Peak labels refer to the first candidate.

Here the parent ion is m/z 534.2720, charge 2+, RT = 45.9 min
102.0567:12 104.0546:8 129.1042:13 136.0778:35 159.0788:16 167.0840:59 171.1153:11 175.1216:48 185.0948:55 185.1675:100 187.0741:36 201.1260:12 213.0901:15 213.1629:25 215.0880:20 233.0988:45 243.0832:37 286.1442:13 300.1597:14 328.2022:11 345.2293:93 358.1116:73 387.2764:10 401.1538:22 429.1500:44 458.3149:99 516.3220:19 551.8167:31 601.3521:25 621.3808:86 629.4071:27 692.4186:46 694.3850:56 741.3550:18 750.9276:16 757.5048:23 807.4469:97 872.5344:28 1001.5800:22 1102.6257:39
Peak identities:
m/z 458.3149: y4
m/z 807.4469: y7
m/z 345.2293: y3
m/z 621.3808: y5
m/z 358.1116: b3-H2O
m/z 175.1216: y1
m/z 692.4186: y6
m/z 233.0988: a2
m/z 429.1500: b4-H2O
m/z 243.0832: b2-H2O
m/z 187.0741: internal DA
m/z 136.0778: imm(Y)
m/z 159.0788: internal DA-CO
m/z 102.0567: a1
m/z 171.1153: internal IG
m/z 328.2022: y3-NH3
m/z 104.0546: imm(M)
Best candidate: EMDAYIGLR
Est. probability: 0.99
PTMs: none | Mass error: +16.6 ppm | Bond coverage: 6 of 8 | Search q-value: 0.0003 | Protein's organism: Brochothrix thermosphacta | Measured neutral mass: 1066.529 Da | Residues whose order the peaks leave open: E1-M2, G7-L8
Another precursor seems to contribute: VLGEVTEDKLEIVR, charge 3, m/z 533.98; its peaks: b2 213.1629, y3 387.2764, y4 516.3220, y5 629.4071, y6 757.5048, y7 872.5344, y8 1001.5800, y9 1102.6257

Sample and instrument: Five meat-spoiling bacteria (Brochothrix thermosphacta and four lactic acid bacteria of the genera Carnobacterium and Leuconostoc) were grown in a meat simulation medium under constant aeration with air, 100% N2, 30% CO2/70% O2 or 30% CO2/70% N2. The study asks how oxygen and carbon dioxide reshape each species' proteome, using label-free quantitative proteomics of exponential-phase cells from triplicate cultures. Digestion enzyme: trypsin. Acquisition details: instrument Q Exactive HF-X, fragmentation HCD.